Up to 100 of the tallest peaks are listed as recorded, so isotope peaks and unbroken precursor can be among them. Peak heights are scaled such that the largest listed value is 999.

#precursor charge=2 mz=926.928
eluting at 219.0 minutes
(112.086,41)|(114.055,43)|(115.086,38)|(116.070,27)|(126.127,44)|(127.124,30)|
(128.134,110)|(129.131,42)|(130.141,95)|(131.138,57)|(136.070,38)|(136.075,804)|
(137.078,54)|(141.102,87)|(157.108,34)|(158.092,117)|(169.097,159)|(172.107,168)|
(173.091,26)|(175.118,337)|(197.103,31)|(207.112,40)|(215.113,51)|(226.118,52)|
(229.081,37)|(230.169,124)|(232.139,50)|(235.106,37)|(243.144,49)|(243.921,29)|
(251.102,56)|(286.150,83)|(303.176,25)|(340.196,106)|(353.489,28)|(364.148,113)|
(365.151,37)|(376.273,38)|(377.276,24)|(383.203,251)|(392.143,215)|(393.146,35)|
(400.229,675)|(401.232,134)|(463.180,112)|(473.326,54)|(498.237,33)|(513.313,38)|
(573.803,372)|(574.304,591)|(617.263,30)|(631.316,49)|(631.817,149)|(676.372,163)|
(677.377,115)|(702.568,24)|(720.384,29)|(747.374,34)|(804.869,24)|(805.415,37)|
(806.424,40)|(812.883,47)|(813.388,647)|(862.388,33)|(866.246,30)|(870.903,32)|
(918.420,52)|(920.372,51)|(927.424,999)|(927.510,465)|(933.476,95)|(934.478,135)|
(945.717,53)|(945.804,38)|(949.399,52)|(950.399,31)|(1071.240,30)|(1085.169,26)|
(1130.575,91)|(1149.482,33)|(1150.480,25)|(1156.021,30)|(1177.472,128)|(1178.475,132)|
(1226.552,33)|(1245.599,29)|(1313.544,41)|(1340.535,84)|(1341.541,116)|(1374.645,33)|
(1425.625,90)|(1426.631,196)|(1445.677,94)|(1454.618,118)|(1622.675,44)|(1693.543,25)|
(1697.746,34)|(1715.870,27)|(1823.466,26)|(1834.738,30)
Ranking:
  [+42.0106]-ADYAEDGRQEYIPAGR (prob. 99%)
Calculated monoisotopic mass: 1851.8388 Da; Bonds covered: 14 of 15
Identified fragments: 112.086 imm. R-NH3, 114.055 b1, 126.127 reporter ion, 127.124 reporter ion, 128.134 reporter ion, 129.131 reporter ion, 130.141 reporter ion, 131.138 reporter ion, 136.075 imm. Y, 137.078 imm. Y 13C, 141.102 PA-CO internal, 157.108 y1-H2O, 158.092 y1-NH3, 169.097 PA internal, 175.118 y1, 207.112 YA-CO internal, 215.113 y2-NH3, 226.118 PAG internal, 229.081 b2, 232.139 y2, 235.106 YA internal, 286.150 y3-NH3, 303.176 y3, 364.148 a3, 365.151 a3 13C, 383.203 y4-NH3, 392.143 b3, 393.146 b3 13C, 400.229 y4, 401.232 y4 13C, 463.180 b4, 513.313 y5, 573.803 y10++, 631.316 y11++, 676.372 y6, 677.377 y6 13C, 805.415 y7, 812.883 y14++, 920.372 b8, 933.476 y8, 1149.482 a10, 1150.480 a10 13C, 1177.472 b10, 1178.475 b10 13C, 1340.535 b11, 1341.541 b11 13C

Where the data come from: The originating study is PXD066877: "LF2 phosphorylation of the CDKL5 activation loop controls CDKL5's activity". Organism of origin: Chlamydomonas reinhardtii. Peptides were generated by digestion with trypsin. The fragments were produced by HCD.